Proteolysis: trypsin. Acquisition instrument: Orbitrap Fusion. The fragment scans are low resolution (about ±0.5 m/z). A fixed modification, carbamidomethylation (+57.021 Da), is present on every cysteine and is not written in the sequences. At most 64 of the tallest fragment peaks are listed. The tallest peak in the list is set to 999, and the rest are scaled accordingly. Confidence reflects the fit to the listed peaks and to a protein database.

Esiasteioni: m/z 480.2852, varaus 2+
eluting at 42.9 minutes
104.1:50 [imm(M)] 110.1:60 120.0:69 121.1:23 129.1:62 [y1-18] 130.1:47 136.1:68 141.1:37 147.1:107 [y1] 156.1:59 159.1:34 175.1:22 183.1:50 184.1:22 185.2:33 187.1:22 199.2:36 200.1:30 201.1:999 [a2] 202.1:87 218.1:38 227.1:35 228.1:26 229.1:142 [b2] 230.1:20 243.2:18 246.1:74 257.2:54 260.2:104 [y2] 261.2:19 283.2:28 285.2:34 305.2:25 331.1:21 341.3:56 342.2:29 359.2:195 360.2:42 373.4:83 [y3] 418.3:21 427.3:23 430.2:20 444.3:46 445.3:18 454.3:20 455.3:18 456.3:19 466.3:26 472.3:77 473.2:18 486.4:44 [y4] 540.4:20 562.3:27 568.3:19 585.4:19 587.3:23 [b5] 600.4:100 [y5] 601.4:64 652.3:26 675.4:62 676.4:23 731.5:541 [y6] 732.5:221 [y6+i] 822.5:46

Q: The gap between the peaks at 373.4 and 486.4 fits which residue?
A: Difference 113.0, in line with leucine or isoleucine (L/I) (residue mass 113.1).

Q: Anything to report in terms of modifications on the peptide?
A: None.

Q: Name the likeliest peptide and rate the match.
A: DIMNLILK, secure

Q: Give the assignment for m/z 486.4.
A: The annotation at m/z 486.4 is y4, which stands for the last 4 residues (LILK), charge 1+.

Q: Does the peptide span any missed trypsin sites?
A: Zero.